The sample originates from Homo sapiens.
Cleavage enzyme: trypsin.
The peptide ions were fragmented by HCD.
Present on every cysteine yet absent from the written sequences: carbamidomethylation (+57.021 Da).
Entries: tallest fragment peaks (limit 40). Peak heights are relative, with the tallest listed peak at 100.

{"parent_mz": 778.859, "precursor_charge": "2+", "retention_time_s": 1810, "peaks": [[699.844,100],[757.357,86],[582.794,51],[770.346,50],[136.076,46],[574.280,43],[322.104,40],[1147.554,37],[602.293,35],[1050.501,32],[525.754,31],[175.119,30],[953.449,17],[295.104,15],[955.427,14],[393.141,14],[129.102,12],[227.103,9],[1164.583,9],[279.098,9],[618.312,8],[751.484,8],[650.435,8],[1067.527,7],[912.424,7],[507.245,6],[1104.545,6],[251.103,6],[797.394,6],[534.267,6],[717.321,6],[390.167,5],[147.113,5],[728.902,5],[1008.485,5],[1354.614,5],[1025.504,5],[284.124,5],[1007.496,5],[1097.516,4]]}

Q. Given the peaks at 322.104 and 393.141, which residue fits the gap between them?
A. It works out to 71.037, which fits alanine (A) (residue mass 71.037).

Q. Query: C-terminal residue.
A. Arginine (R)

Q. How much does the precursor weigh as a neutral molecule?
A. 1555.703 Da, the result of (m/z minus 1.00728) times 2.

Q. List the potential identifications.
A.
1. [Carbamyl]-DYAPPPRDYTYR: secure

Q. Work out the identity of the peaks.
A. imm. Y (136.08); y1 (175.12); internal-DY-CO (251.10); internal-DY (279.10); b2 (322.10); b3 (393.14); y8-NH3++ (525.75); y8++ (534.27); y9-NH3++ (574.28); y9++ (582.79); y4 (602.29); y10++ (618.31); y11++ (699.84); y5 (717.32); precursor-NH3++ (770.35); y7-NH3 (953.45); b8 (955.43); y8-NH3 (1050.50); y8 (1067.53); y9-NH3 (1147.55); y9 (1164.58)